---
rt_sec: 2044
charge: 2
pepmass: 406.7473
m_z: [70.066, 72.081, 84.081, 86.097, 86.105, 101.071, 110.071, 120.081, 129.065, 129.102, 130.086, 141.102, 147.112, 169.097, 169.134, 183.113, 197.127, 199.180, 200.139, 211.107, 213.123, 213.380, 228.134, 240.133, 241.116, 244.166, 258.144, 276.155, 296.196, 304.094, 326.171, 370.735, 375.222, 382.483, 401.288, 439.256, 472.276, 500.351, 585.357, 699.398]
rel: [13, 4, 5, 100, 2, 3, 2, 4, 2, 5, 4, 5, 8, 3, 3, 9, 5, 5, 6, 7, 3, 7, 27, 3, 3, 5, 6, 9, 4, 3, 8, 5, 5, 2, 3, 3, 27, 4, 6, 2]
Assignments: y1 +K = 147.11, y2 +E = 276.16, y3 +V = 375.22, y4 +P = 472.28, y5 +L = 585.36, y6 +N = 699.40, b2 +LN = 228.13, y1-H2O = 129.10, y1-NH3 = 130.09, y2-H2O = 258.14, b2-NH3 = 211.11, a2 = 200.14, internal PV-CO = 169.13, internal PV = 197.13, internal PVE = 326.17, internal LPVE = 439.26, Imm-P = 70.07, Imm-V = 72.08, Imm-K-NH3 = 84.08, Imm-L/I = 86.10
Sequences that fit:
  LNLPVEK (confident, 99%)
Modified residues: none | Formula: C37H65N9O11 | Calculated monoisotopic mass: 811.4804 Da | Precursor mass error: -0.4 ppm | Share of listed intensity explained: 76% | Bond coverage: 6 of 6 | Neutral mass: 811.480 Da | Residues the ladder does not order: none

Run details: Biological source: Maribacter sp. MAR_2009_72. Enzyme: trypsin. Which instrument and fragmentation? Q Exactive HF and HCD.